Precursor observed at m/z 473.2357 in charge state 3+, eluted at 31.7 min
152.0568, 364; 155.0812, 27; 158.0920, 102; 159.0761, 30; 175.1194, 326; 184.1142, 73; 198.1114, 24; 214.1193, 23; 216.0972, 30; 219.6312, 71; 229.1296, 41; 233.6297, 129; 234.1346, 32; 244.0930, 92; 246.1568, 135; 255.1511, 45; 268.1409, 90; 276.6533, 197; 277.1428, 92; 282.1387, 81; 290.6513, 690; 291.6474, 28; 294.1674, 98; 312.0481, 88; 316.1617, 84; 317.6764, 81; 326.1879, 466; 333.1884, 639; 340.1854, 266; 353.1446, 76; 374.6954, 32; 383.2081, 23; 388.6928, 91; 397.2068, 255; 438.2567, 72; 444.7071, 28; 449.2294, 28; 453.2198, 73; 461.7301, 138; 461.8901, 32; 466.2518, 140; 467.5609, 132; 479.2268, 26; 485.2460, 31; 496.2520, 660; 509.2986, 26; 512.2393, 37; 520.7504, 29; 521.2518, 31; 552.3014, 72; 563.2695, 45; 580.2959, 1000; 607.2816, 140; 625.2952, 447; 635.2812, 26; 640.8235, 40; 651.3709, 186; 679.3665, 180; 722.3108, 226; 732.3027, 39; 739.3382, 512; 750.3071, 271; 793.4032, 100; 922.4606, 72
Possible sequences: {"HRTANVNEYSAR": 0.99}
Calculated mass: 1416.6858 Da | Bonds covered: 11 of 11 | Taxon: Ruegeria pomeroyi | Precursor neutral mass: 1416.685 Da
Ions assigned:
m/z 158.0920: y1-NH3
m/z 159.0761: int SA
m/z 175.1194: y1
m/z 198.1114: b3(2+)
m/z 214.1193: int NV
m/z 216.0972: int NE-CO
m/z 229.1296: y2-NH3
m/z 233.6297: b4(2+)
m/z 244.0930: int NE
m/z 246.1568: y2
m/z 277.1428: b2-NH3
m/z 282.1387: b5-NH3(2+)
m/z 290.6513: b5(2+)
m/z 294.1674: b2
m/z 316.1617: y3-NH3
m/z 333.1884: y3
m/z 340.1854: b6(2+)
m/z 388.6928: b7-NH3(2+)
m/z 397.2068: b7(2+)
m/z 438.2567: a4
m/z 449.2294: b4-NH3
m/z 453.2198: b8-NH3(2+)
m/z 461.7301: b8(2+)
m/z 466.2518: b4
m/z 467.5609: precursor-NH3(3+)
m/z 479.2268: y4-NH3
m/z 496.2520: y4
m/z 552.3014: a5
m/z 563.2695: b5-NH3
m/z 580.2959: b5
m/z 607.2816: y5-H2O
m/z 625.2952: y5
m/z 640.8235: y11(2+)
m/z 651.3709: a6
m/z 679.3665: b6
m/z 722.3108: y6-NH3
m/z 739.3382: y6
m/z 793.4032: b7

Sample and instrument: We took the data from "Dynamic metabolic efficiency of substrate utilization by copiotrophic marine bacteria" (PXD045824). Organisms in this study: Alteromonas macleodii and Ruegeria pomeroyi DSS-3. Sample conditions: strain: DSS-3; material: cells; medium: glucose + acetate. Cleavage enzyme: trypsin. MS used: Orbitrap Fusion.